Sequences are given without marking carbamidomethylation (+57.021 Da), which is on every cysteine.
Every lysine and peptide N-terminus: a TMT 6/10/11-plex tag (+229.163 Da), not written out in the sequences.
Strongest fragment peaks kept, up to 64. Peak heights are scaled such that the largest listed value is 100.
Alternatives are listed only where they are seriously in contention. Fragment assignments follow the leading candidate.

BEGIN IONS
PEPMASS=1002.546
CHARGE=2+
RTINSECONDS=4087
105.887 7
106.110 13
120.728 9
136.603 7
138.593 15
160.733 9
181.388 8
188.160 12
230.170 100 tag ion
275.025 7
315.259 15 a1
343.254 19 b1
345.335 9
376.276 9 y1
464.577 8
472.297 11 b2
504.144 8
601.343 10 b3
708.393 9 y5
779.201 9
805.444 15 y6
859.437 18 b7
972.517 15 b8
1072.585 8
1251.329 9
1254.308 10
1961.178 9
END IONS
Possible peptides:
- LEESGGGLVQPGGSMK | firm, 99%
PTMs: only the fixed ones
Monoisotopic mass: 2003.0763 Da
Bond coverage: 8 of 15
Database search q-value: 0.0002
Measured neutral mass: 2003.077 Da

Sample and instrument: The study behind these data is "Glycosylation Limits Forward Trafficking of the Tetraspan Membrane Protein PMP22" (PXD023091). The analysed material came from Homo sapiens. Recorded for this sample: strain: HEK293; material: cell lysate; treatment: anti-myc co-immunoprecipitation (PMP22 bait); extract: anti-myc immunoprecipitate; method: TMT 6-plex, MudPIT LC-MS/MS. The digesting enzyme was trypsin. The spectra were recorded with HCD fragmentation.